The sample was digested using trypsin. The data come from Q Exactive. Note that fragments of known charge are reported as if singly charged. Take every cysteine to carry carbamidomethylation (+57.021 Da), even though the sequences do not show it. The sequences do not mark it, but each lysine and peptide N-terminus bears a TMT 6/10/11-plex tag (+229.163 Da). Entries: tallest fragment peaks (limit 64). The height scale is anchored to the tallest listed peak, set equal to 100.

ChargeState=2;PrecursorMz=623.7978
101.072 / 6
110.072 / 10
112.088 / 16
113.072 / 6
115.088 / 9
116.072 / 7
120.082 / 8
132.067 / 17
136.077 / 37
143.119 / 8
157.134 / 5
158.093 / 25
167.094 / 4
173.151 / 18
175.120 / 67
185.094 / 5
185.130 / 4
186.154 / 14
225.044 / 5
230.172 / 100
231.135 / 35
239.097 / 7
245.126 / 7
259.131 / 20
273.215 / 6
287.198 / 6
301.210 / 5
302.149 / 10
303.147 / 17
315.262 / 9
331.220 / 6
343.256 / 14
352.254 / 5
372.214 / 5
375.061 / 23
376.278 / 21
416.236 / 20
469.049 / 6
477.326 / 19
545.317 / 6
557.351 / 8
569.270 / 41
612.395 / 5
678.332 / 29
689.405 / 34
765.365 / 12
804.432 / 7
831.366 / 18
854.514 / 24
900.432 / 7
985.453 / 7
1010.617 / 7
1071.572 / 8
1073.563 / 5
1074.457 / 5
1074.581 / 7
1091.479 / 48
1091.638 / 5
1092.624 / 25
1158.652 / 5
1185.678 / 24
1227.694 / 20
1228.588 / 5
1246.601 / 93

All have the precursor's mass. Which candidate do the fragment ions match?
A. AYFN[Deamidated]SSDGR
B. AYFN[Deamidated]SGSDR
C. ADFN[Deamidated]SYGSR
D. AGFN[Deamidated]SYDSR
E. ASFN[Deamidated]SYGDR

The peptide is ADFN[Deamidated]SYGSR (C).

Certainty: confident, 99%
Fragment matches: 175.12 y(1); 569.27 y(5); 831.37 y(7); 301.21 b(1); 416.24 b(2); 678.33 b(4); 765.37 b(5); 985.45 b(7); 158.09 y(1)-17; 245.13 y(2)-17; 302.15 y(3)-17; 273.22 a(1); 1246.60 precursor; 112.09 immonium R-17; 120.08 immonium F; 136.08 immonium Y; 230.17 tag ion